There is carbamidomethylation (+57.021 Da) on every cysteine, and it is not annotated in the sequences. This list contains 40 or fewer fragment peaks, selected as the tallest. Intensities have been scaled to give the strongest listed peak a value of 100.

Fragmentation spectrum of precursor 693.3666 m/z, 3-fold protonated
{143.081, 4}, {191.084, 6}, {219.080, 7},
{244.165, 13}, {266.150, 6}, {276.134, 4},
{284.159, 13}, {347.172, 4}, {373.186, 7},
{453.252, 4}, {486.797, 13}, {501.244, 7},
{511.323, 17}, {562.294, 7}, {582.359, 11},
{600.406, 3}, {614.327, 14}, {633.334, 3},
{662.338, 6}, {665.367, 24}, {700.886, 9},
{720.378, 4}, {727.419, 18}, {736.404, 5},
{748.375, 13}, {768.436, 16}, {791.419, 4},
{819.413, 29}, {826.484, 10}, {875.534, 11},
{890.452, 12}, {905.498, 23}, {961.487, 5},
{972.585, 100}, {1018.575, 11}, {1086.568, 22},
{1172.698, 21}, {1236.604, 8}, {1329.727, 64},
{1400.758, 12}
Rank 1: SMIGAFAAPDVIHWAPGLPK
Probability correct: 99%
Not ruled out: n/a
Modified residues: none
Calculated monoisotopic mass: 2077.0819 Da
Cleavages seen: 10 of 19
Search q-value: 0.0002
Source protein: acetate--CoA ligase (PPAR00522_LOCUS4459, A0A7S0UP38)
Residues: 232-251
Order not fixed by the main ion series: S1-M2, I3-F6, P9-V11, P16-L18, P19-K20
Annotated peaks: 191.08 a2, 219.08 b2, 244.17 y2, 276.13 GAF internal, 347.17 GAFA internal, 373.19 MIGA internal, 453.25 y8^2+, 511.32 y5, 562.29 PDVIH internal, 582.36 y6, 665.37 y12^2+, 700.89 y13^2+, 736.40 y14^2+, 748.38 PDVIHW internal, 768.44 y7, 905.50 y8, 1018.58 y9, 1329.73 y12, 1400.76 y13

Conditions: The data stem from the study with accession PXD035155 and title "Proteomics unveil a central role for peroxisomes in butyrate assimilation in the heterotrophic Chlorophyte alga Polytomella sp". Source species: Polytomella sp. SAG 198.80. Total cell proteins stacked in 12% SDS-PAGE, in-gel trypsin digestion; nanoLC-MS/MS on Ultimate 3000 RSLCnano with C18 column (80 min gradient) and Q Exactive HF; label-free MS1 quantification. Recorded for this sample: strain: SAG 198.80; material: cells; medium: HBP medium with butyrate (1 gC/L); time: exponential growth phase. The protease used was trypsin. The mass spectrometer used for acquisition was Q Exactive HF.